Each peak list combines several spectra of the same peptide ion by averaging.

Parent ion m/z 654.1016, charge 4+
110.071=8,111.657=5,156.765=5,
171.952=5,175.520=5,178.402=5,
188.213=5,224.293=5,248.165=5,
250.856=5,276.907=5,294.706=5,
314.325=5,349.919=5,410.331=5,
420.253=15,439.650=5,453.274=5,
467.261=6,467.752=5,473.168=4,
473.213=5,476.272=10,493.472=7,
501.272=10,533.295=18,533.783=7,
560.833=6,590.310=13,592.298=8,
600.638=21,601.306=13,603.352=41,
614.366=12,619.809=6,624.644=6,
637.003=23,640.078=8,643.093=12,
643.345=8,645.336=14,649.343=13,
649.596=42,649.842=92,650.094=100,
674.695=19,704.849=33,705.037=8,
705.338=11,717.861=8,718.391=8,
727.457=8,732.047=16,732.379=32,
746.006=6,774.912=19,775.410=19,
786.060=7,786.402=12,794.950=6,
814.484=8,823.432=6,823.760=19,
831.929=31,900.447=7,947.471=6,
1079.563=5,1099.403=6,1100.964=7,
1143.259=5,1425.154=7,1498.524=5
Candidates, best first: {"(+144.10)-LNELLSHNNNDIK(+144.10)DLGDEK(+144.10)": "confident"}
PTMs: an iTRAQ 4-plex tag on the N-terminus, an iTRAQ 4-plex tag on K13 and an iTRAQ 4-plex tag on K19
Formula: C103[13C]9H185N30[15N]3O38
Calculated mass: 2612.3771 Da
Matched intensity: 70%
Bonds covered: 12 of 18
Stretches of unproven order: N2-E3, N10-D11, I12-D14, G16-D17, E18-K19
Fragment ions:
* 420.253 = y2+ +EK(+144.10)
* 592.298 = y4+ +GD
* 603.352 = y8++
* 717.861 = y10++ +ND
* 774.912 = y11++ +N
* 831.929 = y12++ +N
* 900.447 = y13++ +H
* 600.638 = y13+++
* 705.037 = y16+++ +LLS
* 786.060 = y18+++ +NE
* 501.272 = b3+ +(+144.10)-LNE
* 614.366 = b4+ +L
* 727.457 = b5+ +L
* 814.484 = b6+ +S
* 476.272 = b7++ +H
* 533.295 = b8++ +N
* 590.310 = b9++ +N
* 704.849 = b11++ +ND
* 637.003 = b14+++ +IK(+144.10)D
* 674.695 = b15+++ +L
* 732.047 = b17+++ +GD
* 823.432 = y12-NH3++
* 467.261 = b7-H2O++
* 467.752 = b7-NH3++
* 649.596 = precursor-H2O++++
* 649.842 = precursor-NH3++++
* 110.071 = imm. H
* 650.094 = precursor-NH3++++ isotope
* 732.379 = b17+++ isotope
* 775.410 = y11++ isotope
* 786.402 = y18+++ isotope

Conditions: The sample originates from Plasmodium falciparum. Acquired with HCD fragmentation.